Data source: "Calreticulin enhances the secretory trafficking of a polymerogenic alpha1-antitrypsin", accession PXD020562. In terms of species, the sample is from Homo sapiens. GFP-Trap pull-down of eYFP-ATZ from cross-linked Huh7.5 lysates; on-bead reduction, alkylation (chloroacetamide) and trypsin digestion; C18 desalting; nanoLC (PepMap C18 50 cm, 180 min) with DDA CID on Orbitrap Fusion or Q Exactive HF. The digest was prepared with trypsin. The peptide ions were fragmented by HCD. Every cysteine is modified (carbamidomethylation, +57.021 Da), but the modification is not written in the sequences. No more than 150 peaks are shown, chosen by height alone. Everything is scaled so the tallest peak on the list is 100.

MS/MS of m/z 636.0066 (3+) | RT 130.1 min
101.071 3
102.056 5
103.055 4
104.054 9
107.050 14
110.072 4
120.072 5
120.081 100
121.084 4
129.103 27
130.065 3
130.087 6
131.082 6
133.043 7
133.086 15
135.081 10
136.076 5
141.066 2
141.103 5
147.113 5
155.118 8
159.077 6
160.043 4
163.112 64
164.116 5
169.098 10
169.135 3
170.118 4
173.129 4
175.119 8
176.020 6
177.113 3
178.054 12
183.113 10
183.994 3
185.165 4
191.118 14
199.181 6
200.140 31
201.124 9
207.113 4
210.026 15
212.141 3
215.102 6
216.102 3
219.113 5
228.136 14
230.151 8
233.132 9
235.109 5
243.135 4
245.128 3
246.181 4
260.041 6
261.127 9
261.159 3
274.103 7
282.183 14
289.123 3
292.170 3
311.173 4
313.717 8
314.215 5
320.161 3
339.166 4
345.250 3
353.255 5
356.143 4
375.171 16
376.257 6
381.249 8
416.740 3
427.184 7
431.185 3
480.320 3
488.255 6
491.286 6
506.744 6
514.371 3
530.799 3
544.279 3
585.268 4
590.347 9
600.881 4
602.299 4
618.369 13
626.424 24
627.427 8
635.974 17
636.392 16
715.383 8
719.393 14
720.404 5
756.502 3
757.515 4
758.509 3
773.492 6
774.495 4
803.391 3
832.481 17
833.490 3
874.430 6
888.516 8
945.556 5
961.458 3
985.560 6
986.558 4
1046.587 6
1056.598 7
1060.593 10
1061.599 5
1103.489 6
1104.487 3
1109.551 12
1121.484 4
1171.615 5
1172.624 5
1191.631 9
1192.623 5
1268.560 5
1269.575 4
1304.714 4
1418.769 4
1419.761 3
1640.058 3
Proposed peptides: {"NIM(ox)INLMDILEVDTKK": "99%"}
Molecular formula: C82H144N20O27S2 | Calculated monoisotopic mass: 1904.9951 Da | Backbone bonds with an ion: 13 of 15 | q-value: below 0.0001 | Species: Homo sapiens | Measured neutral mass: 1904.998 Da
Fragment ions: 200.14 is a2, 129.10 is y1-H2O, 832.48 is y7, 375.17 is b3, 228.14 is b2, 719.39 is y6, 1060.59 is y9, 104.05 is imm M, 590.35 is y5, 1191.63 is y10, 715.38 is b6, 491.29 is y4, 130.09 is y1-NH3, 488.26 is b4, 376.26 is y3, 945.56 is y8, 1061.60 is y9 isotope, 147.11 is y1, 102.06 is imm E, 602.30 is b5, 1304.71 is y11, 585.27 is b5-NH3, 1418.77 is y12, 311.17 is b3-CH4SO, 1419.76 is y12 isotope, 833.49 is y7 isotope, 961.46 is b8, 416.74 is y7++, 530.80 is y9++